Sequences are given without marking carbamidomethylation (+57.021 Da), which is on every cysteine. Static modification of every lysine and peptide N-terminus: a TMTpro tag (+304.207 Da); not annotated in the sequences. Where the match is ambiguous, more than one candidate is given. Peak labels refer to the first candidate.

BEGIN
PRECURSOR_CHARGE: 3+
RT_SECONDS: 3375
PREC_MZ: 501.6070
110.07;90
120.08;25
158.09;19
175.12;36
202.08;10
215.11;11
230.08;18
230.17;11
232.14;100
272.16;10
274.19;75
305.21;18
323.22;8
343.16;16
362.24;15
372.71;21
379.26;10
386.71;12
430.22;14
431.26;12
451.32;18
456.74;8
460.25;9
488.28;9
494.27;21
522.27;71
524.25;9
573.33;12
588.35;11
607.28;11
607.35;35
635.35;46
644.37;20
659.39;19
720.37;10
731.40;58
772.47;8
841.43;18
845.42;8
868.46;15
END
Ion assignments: 110.07 is Imm-H, 158.09 is y1-NH3, 175.12 is y1, 215.11 is y2-NH3, 232.14 is y2, 272.16 is internal SAI, 305.21 is tag ion, 362.24 is b1, 386.71 is b4^2, 430.22 is b5^2, 456.74 is b6-H2O^2, 460.25 is y4, 494.27 is a2, 522.27 is b2, 573.33 is y5, 607.35 is a3, 635.35 is b3, 644.37 is y6, 731.40 is y7, 841.43 is b5-H2O, 868.46 is y8
Candidates:
* GCLHSAILN[Deamidated]GR	confident
Matched intensity: 67%
Bonds covered: 9 of 10
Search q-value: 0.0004
Protein match: Chondroitin sulfate proteoglycan 4 (Cspg4, Q8VHY0)
Organism: Mus musculus
Precursor neutral mass: 1501.799 Da
Residues whose order the peaks leave open: L8-N9

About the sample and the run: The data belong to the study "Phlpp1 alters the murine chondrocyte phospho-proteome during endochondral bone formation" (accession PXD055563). The sample material stems from Mus musculus. Experimental condition: material: chondrocytes; extract: total protein (unenriched); fraction: 04. Peptides were generated by digestion with trypsin. The mass spectrometer was Orbitrap Fusion Lumos.